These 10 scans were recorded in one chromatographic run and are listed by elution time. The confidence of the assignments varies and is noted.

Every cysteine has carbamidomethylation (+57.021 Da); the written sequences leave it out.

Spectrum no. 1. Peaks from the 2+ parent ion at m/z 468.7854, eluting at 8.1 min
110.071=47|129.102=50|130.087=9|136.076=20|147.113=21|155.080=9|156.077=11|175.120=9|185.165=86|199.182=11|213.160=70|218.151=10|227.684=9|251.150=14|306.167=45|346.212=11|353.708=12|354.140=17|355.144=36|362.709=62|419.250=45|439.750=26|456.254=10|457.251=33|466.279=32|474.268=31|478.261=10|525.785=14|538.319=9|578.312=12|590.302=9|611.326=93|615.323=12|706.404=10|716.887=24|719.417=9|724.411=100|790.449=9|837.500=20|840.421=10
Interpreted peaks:
110.07: imm H
129.10: y1-H2O
130.09: y1-NH3
147.11: y1
185.17: a2
213.16: b2
218.15: y2
251.15: LH internal
306.17: y5++
346.21: y3
362.71: y6++
419.25: y7++
456.25: y4-H2O
474.27: y4
611.33: y5
719.42: b6
724.41: y6
790.45: b7
837.50: y7
Proposed sequence: VLLHQQAK (99%)

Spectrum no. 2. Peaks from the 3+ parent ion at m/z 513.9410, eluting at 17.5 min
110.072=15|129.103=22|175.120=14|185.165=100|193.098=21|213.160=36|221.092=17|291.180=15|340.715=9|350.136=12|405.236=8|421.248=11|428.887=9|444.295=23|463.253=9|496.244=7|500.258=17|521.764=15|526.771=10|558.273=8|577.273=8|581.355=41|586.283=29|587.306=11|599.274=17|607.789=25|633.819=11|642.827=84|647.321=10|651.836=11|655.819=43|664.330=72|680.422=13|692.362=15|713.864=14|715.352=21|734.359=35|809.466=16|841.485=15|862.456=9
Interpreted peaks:
110.07: imm H
175.12: y1
185.17: a2
213.16: b2
521.76: y8++
599.27: y10-NH3++
607.79: y10++
647.32: y5
655.82: y11-NH3++
664.33: y11++
713.86: y12++
734.36: y6
Proposed sequence: LVIGDHK(carb)STSHFR (35%); or none of these (65%)

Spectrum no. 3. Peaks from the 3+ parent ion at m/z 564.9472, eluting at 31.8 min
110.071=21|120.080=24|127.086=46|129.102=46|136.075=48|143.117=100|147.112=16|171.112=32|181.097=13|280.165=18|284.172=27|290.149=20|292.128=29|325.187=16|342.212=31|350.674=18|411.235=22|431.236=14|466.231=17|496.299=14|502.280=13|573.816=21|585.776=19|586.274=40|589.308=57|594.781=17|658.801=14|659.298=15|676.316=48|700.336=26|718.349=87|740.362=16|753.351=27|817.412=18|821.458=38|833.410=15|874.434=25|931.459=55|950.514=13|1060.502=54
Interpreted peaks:
110.07: imm H
120.08: imm F
129.10: y1-H2O
136.08: imm Y
143.12: a2
147.11: y1
171.11: b2
284.17: y2
292.13: YQ internal
325.19: b3-NH3
342.21: b3
350.67: y6-H2O++
431.24: y3
466.23: y9++
502.28: y4
585.78: y11-H2O++
586.27: y11-NH3++
589.31: y5
594.78: y11++
676.32: y12++
700.34: y6-H2O
718.35: y6
753.35: y13-NH3++
817.41: y7
874.43: y8
931.46: y9
1060.50: y10
Proposed sequence: GLK(carb)YQEGGVESAFHK (85%); or none of these (15%)

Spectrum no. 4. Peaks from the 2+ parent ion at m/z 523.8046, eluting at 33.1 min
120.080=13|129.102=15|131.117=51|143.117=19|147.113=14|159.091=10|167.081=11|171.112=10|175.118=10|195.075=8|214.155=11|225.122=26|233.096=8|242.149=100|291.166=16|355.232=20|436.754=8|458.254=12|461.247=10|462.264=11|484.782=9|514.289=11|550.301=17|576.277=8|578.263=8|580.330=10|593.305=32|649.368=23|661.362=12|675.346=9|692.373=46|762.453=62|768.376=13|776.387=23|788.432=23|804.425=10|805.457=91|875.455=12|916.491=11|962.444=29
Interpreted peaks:
129.10: y1-H2O
147.11: y1
214.16: a2
225.12: b2-NH3
242.15: b2
291.17: y3
355.23: b3
458.25: y8-H2O++
462.26: y4
576.28: y5-NH3
593.31: y5
675.35: y6-NH3
692.37: y6
788.43: y7-NH3
805.46: y7
916.49: y8-NH3
Proposed sequence: LQLVMK(carb)SGK (90%)

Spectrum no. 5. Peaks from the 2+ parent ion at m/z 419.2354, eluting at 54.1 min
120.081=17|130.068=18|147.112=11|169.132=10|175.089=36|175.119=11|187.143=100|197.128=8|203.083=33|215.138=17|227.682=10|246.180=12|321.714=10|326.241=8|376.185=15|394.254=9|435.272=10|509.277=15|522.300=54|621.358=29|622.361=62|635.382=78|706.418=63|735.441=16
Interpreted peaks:
120.08: imm F
175.09: a2
175.12: y1
203.08: b2
435.27: y3
522.30: y4
635.38: y5
706.42: y6
Proposed sequence: MALSFIR (99%)

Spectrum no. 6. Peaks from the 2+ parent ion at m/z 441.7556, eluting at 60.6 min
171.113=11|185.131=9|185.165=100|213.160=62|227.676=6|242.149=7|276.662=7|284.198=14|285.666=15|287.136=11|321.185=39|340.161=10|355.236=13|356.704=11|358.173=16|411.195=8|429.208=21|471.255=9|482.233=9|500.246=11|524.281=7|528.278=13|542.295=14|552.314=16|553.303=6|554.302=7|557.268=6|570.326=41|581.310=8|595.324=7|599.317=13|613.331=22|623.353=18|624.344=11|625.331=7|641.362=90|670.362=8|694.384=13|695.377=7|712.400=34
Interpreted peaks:
171.11: b2
284.20: b3
355.24: b4
356.70: y6++
528.28: y4
581.31: y5-H2O
599.32: y5
694.38: y6-H2O
695.38: y6-NH3
712.40: y6
Proposed sequence: IGLAE(-h2o)EIR (20%); or IGLAEE(-h2o)IR (20%); or none of these (60%)
Positional isomers that this scan does not fully resolve.

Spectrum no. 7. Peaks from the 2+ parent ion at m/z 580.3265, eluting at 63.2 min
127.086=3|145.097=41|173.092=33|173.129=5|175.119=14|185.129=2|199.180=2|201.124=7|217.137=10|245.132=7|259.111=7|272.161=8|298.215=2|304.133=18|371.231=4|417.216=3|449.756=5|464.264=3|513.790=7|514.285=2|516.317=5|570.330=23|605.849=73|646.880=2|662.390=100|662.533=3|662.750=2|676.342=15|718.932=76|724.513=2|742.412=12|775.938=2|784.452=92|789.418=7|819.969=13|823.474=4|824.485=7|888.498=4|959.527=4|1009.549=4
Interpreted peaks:
173.13: a2
175.12: y1
201.12: b2
272.16: b3
371.23: b4
464.26: y4
676.34: y6
789.42: y7
888.50: y8
959.53: y9
Proposed sequence: SLAVLPDAAFR (90%)

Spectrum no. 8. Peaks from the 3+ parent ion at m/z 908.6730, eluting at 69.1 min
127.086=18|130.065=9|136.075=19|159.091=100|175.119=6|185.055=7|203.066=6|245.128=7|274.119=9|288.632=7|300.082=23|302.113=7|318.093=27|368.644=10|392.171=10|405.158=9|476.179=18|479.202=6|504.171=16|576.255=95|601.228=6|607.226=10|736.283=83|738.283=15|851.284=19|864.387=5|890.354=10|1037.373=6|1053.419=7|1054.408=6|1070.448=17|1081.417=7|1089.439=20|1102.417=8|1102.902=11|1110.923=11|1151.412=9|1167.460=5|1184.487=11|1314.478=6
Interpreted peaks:
136.08: imm Y
159.09: imm W
175.12: y1
185.06: b2-H2O
203.07: b2
245.13: PF internal
274.12: DW-CO internal
288.63: y5++
300.08: b3-H2O
302.11: DW internal
318.09: b3
368.64: y6++
392.17: y3
405.16: PFC internal
476.18: a4
479.20: y4
504.17: b4
576.26: y5
601.23: b5
736.28: y6
890.35: y7-NH3
1053.42: y8-NH3
1070.45: y8
1102.42: y17-NH3++
1110.92: y17++
1167.46: y9-NH3
1184.49: y9
Proposed sequence: DSDWPFCSDEDWNYK(carb)CPSGCR (90%)

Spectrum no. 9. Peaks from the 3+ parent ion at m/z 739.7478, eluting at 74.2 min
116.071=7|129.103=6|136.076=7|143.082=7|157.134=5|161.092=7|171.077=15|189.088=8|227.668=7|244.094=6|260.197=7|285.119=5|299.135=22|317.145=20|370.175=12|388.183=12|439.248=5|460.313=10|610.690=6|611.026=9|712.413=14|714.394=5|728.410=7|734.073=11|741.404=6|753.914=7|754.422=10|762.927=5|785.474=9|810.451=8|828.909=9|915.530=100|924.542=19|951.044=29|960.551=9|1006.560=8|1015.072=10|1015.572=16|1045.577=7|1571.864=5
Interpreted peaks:
129.10: y1-H2O
161.09: a2
171.08: b2-H2O
189.09: b2
260.20: y2
299.14: b3-H2O
317.15: b3
370.18: b4-H2O
388.18: b4
460.31: y4
734.07: parent-NH3+++
753.91: y14++
754.42: y14++ iso1
785.47: y7
810.45: y15++
915.53: y17++
951.04: y18++
1006.56: y19-NH3++
1015.07: y19++
1015.57: y19++ iso1
Proposed sequence: STQAPLIIRPD(-h2o)SGNPLDTVLK (20%); or STQAPLIIRPDS(-h2o)GNPLDTVLK (15%); or none of these (65%)
Positional isomers that this scan does not fully resolve.

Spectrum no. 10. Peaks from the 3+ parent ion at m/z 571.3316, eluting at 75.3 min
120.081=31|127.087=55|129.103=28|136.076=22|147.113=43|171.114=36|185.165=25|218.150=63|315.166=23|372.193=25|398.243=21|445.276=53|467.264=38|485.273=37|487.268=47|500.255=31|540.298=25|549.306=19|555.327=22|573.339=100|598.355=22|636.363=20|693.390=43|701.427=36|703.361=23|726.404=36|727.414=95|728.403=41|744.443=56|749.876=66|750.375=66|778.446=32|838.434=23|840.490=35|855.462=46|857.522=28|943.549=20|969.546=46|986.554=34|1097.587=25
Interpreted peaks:
129.10: y1-H2O
147.11: y1
171.11: b2
218.15: y2
315.17: INS internal
398.24: b4
445.28: y4
467.26: b5-H2O
485.27: b5
549.31: y9-NH3++
573.34: y5
598.36: b6
726.40: b7
727.41: y6-NH3
744.44: y6
838.43: b8-NH3
840.49: y7-NH3
855.46: b8
857.52: y7
969.55: y8-NH3
986.55: y8
1097.59: y9-NH3
Proposed sequence: LGINSLQELK(carb)QNIAK (90%)

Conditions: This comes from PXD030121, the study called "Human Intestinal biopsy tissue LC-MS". Organism(s): Homo sapiens. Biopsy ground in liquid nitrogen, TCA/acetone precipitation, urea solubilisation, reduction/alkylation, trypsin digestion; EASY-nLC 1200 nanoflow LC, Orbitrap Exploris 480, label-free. Enzyme used for proteolysis: trypsin. Run on Orbitrap Exploris 480, fragmented with HCD.